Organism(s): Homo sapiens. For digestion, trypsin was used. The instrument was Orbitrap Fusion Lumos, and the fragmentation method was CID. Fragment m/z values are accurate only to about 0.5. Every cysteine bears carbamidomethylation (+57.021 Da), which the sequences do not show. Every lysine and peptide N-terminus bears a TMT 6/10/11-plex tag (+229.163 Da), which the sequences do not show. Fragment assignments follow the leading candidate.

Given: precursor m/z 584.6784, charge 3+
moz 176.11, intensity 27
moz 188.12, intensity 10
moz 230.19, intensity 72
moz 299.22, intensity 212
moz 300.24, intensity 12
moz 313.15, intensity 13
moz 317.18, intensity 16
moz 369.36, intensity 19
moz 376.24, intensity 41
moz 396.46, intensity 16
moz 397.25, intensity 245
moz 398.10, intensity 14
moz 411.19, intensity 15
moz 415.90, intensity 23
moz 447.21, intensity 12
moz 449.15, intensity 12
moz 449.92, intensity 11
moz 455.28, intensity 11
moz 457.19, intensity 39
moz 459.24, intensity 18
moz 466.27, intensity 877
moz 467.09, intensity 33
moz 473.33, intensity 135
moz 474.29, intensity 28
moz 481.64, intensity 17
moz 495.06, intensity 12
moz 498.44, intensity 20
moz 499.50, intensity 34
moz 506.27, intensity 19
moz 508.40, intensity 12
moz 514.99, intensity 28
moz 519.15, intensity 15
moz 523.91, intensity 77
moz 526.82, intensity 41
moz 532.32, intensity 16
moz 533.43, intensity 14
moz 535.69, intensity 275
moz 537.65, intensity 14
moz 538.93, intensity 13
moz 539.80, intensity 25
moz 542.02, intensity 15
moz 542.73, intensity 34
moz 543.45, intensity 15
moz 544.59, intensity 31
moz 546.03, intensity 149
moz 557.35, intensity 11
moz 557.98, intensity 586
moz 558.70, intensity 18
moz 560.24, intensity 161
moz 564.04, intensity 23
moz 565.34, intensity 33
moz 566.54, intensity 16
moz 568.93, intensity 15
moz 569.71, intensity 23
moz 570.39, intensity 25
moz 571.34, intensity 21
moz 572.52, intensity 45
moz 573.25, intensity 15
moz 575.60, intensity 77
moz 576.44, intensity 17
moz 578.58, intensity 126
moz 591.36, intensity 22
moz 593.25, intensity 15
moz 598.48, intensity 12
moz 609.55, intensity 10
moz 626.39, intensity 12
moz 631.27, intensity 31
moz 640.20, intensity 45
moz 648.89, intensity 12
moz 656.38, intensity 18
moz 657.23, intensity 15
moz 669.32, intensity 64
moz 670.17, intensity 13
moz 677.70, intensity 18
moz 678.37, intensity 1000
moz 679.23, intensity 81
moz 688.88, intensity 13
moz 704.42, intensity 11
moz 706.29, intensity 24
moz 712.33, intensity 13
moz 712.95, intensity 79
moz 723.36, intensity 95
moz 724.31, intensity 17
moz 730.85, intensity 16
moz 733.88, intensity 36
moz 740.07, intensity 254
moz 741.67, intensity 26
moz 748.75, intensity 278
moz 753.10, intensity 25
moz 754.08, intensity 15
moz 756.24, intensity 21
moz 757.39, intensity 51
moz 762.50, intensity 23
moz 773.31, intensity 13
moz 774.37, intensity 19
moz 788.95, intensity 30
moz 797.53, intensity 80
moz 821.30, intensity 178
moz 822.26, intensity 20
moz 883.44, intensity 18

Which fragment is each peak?
y(1) = 376.24, b(1) = 397.25, b(1) iso1 = 398.10, y(4)++ or a(2) = 466.27, y(2) = 473.33, y(2) iso1 = 474.29, y(5)++ = 523.91, a(3) = 565.34, parent-H2O+++ = 578.58, b(7)-H3PO4++ = 591.36, y(8)++ = 678.37, b(4) = 706.29, b(5)-H3PO4 = 723.36, b(5)-H3PO4 iso1 = 724.31, b(5) = 821.30, b(5) iso1 = 822.26

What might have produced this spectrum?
{"S[Phospho]PVLDTKPK": "98%"}

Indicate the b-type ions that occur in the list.
b1, b4 and b5.

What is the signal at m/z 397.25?
mz=397.25; ion=b(1); description=the first residue (S), charge 1+